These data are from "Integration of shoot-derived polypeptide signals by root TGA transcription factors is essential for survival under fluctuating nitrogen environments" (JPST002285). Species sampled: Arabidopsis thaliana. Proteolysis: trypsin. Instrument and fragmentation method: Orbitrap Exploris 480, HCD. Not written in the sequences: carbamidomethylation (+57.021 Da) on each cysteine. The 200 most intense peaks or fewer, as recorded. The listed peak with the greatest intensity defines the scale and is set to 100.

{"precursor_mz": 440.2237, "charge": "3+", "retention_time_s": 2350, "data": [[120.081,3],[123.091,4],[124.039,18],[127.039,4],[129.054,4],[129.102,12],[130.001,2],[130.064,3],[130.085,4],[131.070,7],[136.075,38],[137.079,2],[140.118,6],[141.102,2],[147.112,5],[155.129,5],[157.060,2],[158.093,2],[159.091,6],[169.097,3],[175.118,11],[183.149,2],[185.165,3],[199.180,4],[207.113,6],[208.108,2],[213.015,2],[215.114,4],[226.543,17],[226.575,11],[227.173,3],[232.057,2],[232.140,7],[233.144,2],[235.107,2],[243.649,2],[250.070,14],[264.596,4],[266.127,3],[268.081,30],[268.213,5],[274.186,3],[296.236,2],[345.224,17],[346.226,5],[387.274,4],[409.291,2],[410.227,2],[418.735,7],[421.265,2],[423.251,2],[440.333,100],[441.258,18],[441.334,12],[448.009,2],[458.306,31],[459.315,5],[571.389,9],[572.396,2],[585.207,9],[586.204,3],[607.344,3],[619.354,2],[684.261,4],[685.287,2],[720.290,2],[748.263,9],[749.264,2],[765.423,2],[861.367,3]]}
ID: HQM(ox)DGYLLLGR
Probability: 99%
Modifications: oxidation on M3
Molecular formula: C57H91N17O17S
Calculated monoisotopic mass: 1317.6500 Da
Precursor mass error: -0.5 ppm
Share of listed intensity explained: 29%
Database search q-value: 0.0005
Peak assignments:
y1+ 175.118
y2+ 232.140
y3+ 345.224
y4+ 458.306
y5+ 571.389
b2+ 266.127
b4++ 264.596
b5+ 585.207
b6+ 748.263
y1-NH3+ 158.093
y2-NH3+ 215.114
immonium Y 136.075
immonium Y isotope 137.079
y2+ isotope 233.144
y3+ isotope 346.226
y5+ isotope 572.396
b6+ isotope 749.264